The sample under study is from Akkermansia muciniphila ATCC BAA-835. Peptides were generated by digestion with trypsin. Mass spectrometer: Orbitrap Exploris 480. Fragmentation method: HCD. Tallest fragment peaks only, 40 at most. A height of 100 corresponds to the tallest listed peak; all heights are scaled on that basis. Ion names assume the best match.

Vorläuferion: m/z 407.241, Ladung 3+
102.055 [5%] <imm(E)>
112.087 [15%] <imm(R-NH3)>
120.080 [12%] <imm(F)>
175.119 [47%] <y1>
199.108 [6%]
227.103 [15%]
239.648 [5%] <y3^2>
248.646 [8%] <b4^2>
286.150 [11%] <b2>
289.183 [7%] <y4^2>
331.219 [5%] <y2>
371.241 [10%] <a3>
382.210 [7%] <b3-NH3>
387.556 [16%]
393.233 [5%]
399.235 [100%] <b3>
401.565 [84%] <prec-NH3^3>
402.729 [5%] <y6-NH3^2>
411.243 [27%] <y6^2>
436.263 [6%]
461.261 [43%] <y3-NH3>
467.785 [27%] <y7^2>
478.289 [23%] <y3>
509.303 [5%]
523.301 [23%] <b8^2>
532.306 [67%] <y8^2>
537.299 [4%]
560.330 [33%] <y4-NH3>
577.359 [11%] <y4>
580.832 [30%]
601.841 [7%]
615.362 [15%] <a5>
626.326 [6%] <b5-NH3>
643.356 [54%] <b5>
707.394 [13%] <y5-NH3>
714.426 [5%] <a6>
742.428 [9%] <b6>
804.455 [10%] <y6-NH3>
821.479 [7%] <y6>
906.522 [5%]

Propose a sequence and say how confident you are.
RELPFVFRR 0.99

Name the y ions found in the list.
y1, y2, y3, y4, y6, y7 and y8.

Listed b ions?
b2, b3, b4, b5, b6 and b8.